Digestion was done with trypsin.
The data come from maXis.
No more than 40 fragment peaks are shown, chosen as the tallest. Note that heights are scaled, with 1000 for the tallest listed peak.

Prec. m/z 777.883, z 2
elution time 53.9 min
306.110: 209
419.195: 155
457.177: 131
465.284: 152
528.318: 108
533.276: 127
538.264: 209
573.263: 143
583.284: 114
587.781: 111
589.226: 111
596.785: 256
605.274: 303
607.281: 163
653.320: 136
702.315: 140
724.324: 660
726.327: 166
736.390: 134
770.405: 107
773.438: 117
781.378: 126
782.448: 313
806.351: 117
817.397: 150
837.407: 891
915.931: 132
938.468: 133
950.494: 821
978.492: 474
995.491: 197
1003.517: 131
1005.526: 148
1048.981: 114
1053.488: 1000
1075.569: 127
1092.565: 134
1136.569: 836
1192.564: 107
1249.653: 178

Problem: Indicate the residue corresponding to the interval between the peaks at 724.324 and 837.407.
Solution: Here the gap is 113.083, a match for leucine or isoleucine (L/I) with its residue mass of 113.084.

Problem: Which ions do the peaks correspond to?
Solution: 538.26 y4; 724.32 y6 +GE; 837.41 y7 +I; 950.49 y8 +I; 1136.57 y9 +W; 1249.65 y10 +I; 306.11 b3 +ASM[Oxidation]; 419.20 b4 +I; 605.27 b5 +W

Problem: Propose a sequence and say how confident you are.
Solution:
#1 ASM[Oxidation]IWIIGEYAER	99%

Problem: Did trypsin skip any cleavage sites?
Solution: Zero missed sites.

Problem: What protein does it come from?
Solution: Beta-adaptin-like protein B (BETAB-AD, Q9SUS3), residues 446 to 458 (other genes whose proteins hold it: 5).